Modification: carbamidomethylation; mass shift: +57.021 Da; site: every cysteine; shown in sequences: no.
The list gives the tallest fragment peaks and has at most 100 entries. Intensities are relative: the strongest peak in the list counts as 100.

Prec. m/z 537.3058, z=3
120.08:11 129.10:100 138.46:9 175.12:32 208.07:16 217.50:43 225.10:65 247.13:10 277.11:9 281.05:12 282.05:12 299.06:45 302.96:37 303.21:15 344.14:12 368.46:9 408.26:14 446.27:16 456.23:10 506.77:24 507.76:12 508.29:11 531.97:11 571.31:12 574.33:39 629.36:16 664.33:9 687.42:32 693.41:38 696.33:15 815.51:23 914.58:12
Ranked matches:
1. SHKDEVVKIQSLAR | 0.99
Calculated monoisotopic mass: 1608.8948 Da
Protein match: Ras GTPase-activating-like protein IQGAP1 (IQGAP1, P46940)
Protein positions: 804-817
Neutral mass: 1608.896 Da
Order taken from the database: S1-H2, D4-V6, S11-A13
Peak identities:
y1	175.12
b2	225.10
internal DEV	344.14
y7++	408.26
y4	446.27
y5	574.33
y11++	629.36
y6	687.42
y12++	693.41
b6	696.33
y7	815.51
y8	914.58

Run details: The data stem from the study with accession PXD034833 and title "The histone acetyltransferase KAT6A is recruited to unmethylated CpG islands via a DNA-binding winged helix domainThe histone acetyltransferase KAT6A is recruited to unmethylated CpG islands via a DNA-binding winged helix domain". Material from Homo sapiens was analysed. Affinity purification–mass spectrometry to identify interaction partners of the histone acetyltransferase KAT6A. FLAG-HA-tagged wild-type KAT6A, a winged helix WH1 KQ-AA DNA-binding mutant and a FLAG-HA-GFP control were stably expressed in HEK293 cells and immunoprecipitated, in biological triplicates. Sample conditions: strain: HEK293; material: cells; extract: FLAG immunoprecipitation. Proteins were cut into peptides with trypsin. Mass spectrometer: Q Exactive HF. Fragmentation method: HCD.